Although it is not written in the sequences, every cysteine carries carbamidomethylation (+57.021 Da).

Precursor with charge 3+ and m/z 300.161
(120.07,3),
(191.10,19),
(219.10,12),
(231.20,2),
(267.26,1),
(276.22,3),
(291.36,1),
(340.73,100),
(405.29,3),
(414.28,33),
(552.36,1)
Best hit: AFFKEEK (0.99)
Formula: C43H63N9O12
Calculated mass: 897.4596 Da
Backbone bonds with an ion: 4 of 6
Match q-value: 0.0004
Organism: Staphylococcus aureus
Residues the ladder does not order: F3-K4, E6-K7
Fragment annotation:
276.22	y2 +EK
405.29	y3 +E
340.73	y5^2 +FK
414.28	y6^2 +F
219.10	b2 +AF
191.10	a2
120.07	imm(F)

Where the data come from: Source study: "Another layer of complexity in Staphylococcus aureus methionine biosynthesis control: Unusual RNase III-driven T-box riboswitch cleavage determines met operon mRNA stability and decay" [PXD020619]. Sample origin: Staphylococcus aureus subsp. aureus str. Newman. Glass-bead lysis, TCEP reduction, iodoacetamide alkylation, tryptic in-solution digest, C18 ZipTip desalting; nanoLC (20 cm C18, 180 min acetonitrile gradient) on Orbitrap Elite/Velos Pro, full scan at 60,000 resolution, top-20 CID MS/MS in ion trap. Digestion: trypsin. Peptides were fragmented with CID. MS2 resolution: low (0.5 m/z tolerance).